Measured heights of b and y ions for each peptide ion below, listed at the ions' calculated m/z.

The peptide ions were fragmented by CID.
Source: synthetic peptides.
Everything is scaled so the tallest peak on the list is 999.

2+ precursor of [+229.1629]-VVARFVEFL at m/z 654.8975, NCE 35
{279.1703, 52} y2
{328.2263, 104} b4 2+
{329.2386, 130} b1
{401.7605, 52} b5 2+
{428.3070, 78} b2
{451.2947, 91} b6 2+
{499.3441, 52} b3
{507.2813, 26} y4
{515.8160, 999} b7 2+
{589.3502, 454} b8 2+
{802.5137, 13} b5
{810.4509, 26} y6
{881.4880, 91} y7
{901.5821, 39} b6
{980.5564, 272} y8
{1030.6246, 91} b7
{1177.6931, 13} b8

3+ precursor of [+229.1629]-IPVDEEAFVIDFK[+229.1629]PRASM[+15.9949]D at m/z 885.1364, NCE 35
{343.2543, 220} b1
{525.2842, 10} y7 2+
{539.3754, 40} b3
{598.8184, 260} y8 2+
{654.4024, 180} b4
{656.3318, 40} y9 2+
{692.3032, 110} y6
{712.8739, 30} y10 2+
{762.4081, 40} y11 2+
{783.4450, 70} b5
{835.9423, 40} y12 2+
{871.4609, 40} y13 2+
{912.4876, 70} b6
{935.9822, 40} y14 2+
{981.5530, 330} b13 2+
{983.5247, 140} b7
{1000.5035, 210} y15 2+
{1049.5610, 50} y7
{1058.0170, 50} y16 2+
{1108.1300, 20} b15 2+
{1130.5931, 70} b8
{1156.0775, 999} y18 2+
{1196.6295, 80} y8
{1229.6615, 50} b9
{1311.6565, 60} y9
{1342.7456, 20} b10
{1424.7405, 50} y10
{1457.7726, 180} b11
{1523.8090, 20} y11

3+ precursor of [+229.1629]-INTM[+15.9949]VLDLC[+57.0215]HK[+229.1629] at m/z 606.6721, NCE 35
{257.1710, 333} y2 2+
{337.1863, 222} y3 2+
{376.2757, 777} y1
{393.7283, 555} y4 2+
{451.2418, 222} y5 2+
{513.3347, 999} y2
{558.3448, 222} b3
{673.3653, 555} y3
{705.3802, 333} b4
{721.8703, 333} b10 2+
{786.4493, 222} y4
{804.4487, 333} b5
{901.4763, 222} y5
{917.5328, 111} b6
{1032.5597, 444} b7
{1145.6438, 111} b8

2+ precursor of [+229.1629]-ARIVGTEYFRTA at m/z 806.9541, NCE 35
{347.2037, 11} y3
{414.2687, 87} b6 2+
{478.7899, 76} b7 2+
{494.2722, 33} y4
{560.3217, 65} b8 2+
{570.3925, 130} b3
{578.8035, 33} y10 2+
{633.8558, 98} b9 2+
{657.3355, 597} y5
{669.4609, 43} b4
{711.9064, 999} b10 2+
{726.4824, 141} b5
{762.4302, 228} b11 2+
{786.3781, 445} y6
{827.5300, 43} b6
{887.4258, 22} y7
{944.4472, 141} y8
{956.5726, 500} b7
{1043.5156, 228} y9
{1119.6360, 65} b8
{1266.7043, 98} b9
{1422.8055, 11} b10

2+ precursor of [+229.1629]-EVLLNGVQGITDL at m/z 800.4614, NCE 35
{348.1765, 273} y3
{359.2128, 127} b1
{458.2812, 400} b2
{461.2606, 18} y4
{518.2820, 145} y5
{571.3653, 618} b3
{646.3406, 545} y6
{684.4493, 999} b4
{745.4091, 254} y7
{855.5137, 145} b6
{916.4734, 254} y9
{954.5822, 963} b7
{1029.5575, 164} y10
{1082.6407, 563} b8
{1139.6622, 200} b9
{1142.6416, 145} y11
{1241.7100, 55} y12
{1252.7462, 654} b10
{1353.7939, 18} b11

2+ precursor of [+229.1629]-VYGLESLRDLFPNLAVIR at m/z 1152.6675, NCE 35
{329.2386, 20} b1
{458.3085, 40} y4
{492.3019, 80} b2
{521.8240, 10} y9 2+
{549.3234, 80} b3
{571.3926, 40} y5
{631.8508, 20} b9 2+
{662.4075, 110} b4
{685.4355, 20} y6
{688.3928, 20} b10 2+
{713.9301, 30} y12 2+
{757.4461, 170} y13 2+
{761.9270, 20} b11 2+
{782.4883, 250} y7
{791.4501, 340} b5
{810.4534, 20} b12 2+
{821.9674, 10} y14 2+
{867.4749, 100} b13 2+
{878.4821, 130} b6
{907.0201, 90} y16 2+
{924.0168, 200} b14 2+
{929.5567, 140} y8
{959.5354, 519} b15 2+
{988.5518, 110} y17 2+
{991.5662, 100} b7
{1009.0696, 280} b16 2+
{1042.6407, 999} y9
{1065.6117, 200} b17 2+
{1157.6677, 150} y10
{1262.6942, 809} b9
{1313.7688, 10} y11
{1375.7783, 110} b10
{1426.8529, 30} y12
{1513.8849, 170} y13
{1522.8467, 230} b11
{1619.8994, 30} b12
{1642.9275, 10} y14
{1733.9424, 30} b13
{1813.0331, 10} y16
{1847.0265, 20} b14
{1918.0636, 70} b15
{1976.0963, 10} y17

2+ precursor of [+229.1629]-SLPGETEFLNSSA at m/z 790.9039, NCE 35
{264.1190, 64} y3
{317.2022, 161} b1
{378.1619, 193} y4
{430.2863, 967} b2
{491.2460, 161} y5
{584.3605, 32} b4
{638.3144, 387} y6
{713.4031, 419} b5
{767.3570, 129} y7
{814.4508, 226} b6
{868.4047, 226} y8
{943.4934, 934} b7
{1090.5618, 709} b8
{1151.5215, 773} y11
{1203.6459, 999} b9
{1264.6056, 64} y12
{1317.6888, 290} b10

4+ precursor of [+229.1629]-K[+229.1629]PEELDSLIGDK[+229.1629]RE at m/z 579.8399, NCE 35
{294.2177, 130} b1 2+
{331.2133, 999} y3 2+
{388.7268, 20} y4 2+
{407.2654, 80} b3 2+
{417.2375, 10} y5 2+
{471.7867, 80} b4 2+
{473.7796, 30} y6 2+
{528.3287, 60} b5 2+
{530.3217, 70} y7 2+
{544.9596, 20} y12 3+
{573.8376, 60} y8 2+
{585.8422, 270} b6 2+
{629.3582, 150} b7 2+
{631.3511, 30} y9 2+
{661.4194, 40} y3
{671.7327, 70} b12 3+
{685.9002, 220} b8 2+
{687.8931, 80} y10 2+
{742.4423, 80} b9 2+
{752.4144, 80} y11 2+
{770.9530, 10} b10 2+
{816.9357, 50} y12 2+
{828.4664, 779} b11 2+
{833.4678, 20} y5
{865.4621, 270} y13 2+

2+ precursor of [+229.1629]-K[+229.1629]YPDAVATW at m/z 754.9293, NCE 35
{306.1448, 60} y2
{481.7892, 739} b4 2+
{517.3077, 170} b5 2+
{547.2875, 10} y5
{566.8420, 410} b6 2+
{587.4281, 140} b1
{602.3605, 589} b7 2+
{652.8843, 999} b8 2+
{662.3144, 90} y6
{922.4305, 30} y8
{962.5712, 100} b4
{1033.6083, 40} b5
{1132.6766, 90} b6
{1203.7137, 110} b7

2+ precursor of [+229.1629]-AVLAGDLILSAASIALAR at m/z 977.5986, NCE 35
{301.2073, 172} b1
{359.2401, 32} y3
{400.2757, 430} b2
{430.2773, 64} y4
{486.7955, 32} y10 2+
{513.3598, 408} b3
{543.3613, 75} y5
{584.3969, 365} b4
{599.8795, 21} y12 2+
{630.3933, 140} y6
{641.4184, 107} b5
{657.3930, 32} y13 2+
{685.9037, 32} y14 2+
{701.4304, 150} y7
{721.4223, 11} y15 2+
{756.4453, 999} b6
{772.4676, 215} y8
{777.9643, 75} y16 2+
{827.4985, 54} y17 2+
{859.4996, 408} y9
{869.5294, 612} b7
{972.5837, 75} y10
{982.6135, 193} b8
{1085.6677, 354} y11
{1095.6975, 344} b9
{1182.7295, 97} b10
{1198.7518, 859} y12
{1253.7666, 43} b11
{1313.7787, 118} y13
{1324.8037, 129} b12
{1370.8002, 644} y14
{1411.8358, 54} b13
{1441.8373, 559} y15
{1524.9199, 11} b14
{1554.9214, 451} y16
{1595.9570, 64} b15
{1653.9897, 226} y17
{1709.0410, 32} b16
{1780.0781, 161} b17

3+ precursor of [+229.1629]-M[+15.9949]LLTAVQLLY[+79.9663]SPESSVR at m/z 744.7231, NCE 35
{274.1874, 15} y2
{361.2194, 30} y3
{377.2056, 89} b1
{448.2514, 75} y4
{490.2897, 45} b2
{502.7079, 45} y8 2+
{559.2499, 283} y9 2+
{577.2940, 30} y5
{603.3737, 149} b3
{615.7919, 537} y10 2+
{674.3468, 358} y6
{679.8212, 119} y11 2+
{704.4214, 179} b4
{729.3554, 328} y12 2+
{761.3788, 731} y7
{764.8740, 30} y13 2+
{775.4586, 239} b5
{815.3978, 30} y14 2+
{871.9399, 45} y15 2+
{874.5269, 254} b6
{928.4819, 75} y16 2+
{1002.5855, 403} b7
{1004.4084, 999} y8
{1115.6696, 254} b8
{1117.4926, 388} y9
{1228.7537, 30} b9
{1230.5765, 75} y10
{1471.7833, 30} b10